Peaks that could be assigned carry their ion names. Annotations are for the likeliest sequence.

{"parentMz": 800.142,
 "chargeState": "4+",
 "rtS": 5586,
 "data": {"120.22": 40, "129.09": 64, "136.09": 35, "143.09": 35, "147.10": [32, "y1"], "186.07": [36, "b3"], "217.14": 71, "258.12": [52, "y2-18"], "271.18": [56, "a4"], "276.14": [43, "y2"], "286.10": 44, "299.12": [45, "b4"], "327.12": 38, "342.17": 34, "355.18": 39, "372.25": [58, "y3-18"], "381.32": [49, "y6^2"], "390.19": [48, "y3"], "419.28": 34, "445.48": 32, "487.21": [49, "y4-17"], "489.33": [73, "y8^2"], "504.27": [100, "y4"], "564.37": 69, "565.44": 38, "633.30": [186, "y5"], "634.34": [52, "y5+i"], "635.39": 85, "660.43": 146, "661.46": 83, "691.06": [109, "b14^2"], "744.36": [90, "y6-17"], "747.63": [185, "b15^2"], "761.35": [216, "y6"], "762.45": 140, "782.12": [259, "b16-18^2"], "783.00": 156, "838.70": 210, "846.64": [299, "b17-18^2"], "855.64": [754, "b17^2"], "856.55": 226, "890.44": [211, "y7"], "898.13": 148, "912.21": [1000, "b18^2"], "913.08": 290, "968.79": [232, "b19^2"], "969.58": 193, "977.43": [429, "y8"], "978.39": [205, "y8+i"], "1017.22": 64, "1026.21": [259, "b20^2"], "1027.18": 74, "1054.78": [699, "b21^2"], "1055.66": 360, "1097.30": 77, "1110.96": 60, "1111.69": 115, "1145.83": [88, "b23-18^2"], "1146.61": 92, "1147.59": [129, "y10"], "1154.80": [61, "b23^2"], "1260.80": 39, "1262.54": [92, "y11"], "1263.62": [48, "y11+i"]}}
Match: GAGLSATIARSEHEISEIIDGLSEQENNEK
How sure: 0.99
Modifications: none; Chemical formula: C132H217N39O53; Monoisotopic mass: 3196.5484 Da; Explained intensity: 67%; Bond coverage: 17 of 29; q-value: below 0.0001; Protein match: Nuclear receptor corepressor 1 (Ncor1, Q60974); Position in protein: 366-395; Taxon: Mus musculus; Precursor neutral mass: 3196.539 Da

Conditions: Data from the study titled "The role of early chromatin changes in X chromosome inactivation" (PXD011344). Source organism: Mus musculus. The study examines the order of chromatin and transcription changes during X chromosome loss of activity, induced by doxycycline-driven Xist expression in female mouse embryonic stem cells. To find HDAC3 interaction partners, anti-FLAG immunoprecipitations from endogenously 3xFLAG-tagged HDAC3 cells were compared with untagged parental cells by label-free mass spectrometry, in five replicates each. Conditions of this sample: strain: TX1072 female embryonic stem cell line or derived clone; material: embryonic stem cell nuclear extract; extract: anti-FLAG immunoprecipitation, on-bead digest. The digestion used trypsin. The measurements used Orbitrap Fusion as the mass spectrometer and HCD for fragmentation. Low-resolution MS/MS; allow 0.5 m/z on fragment masses.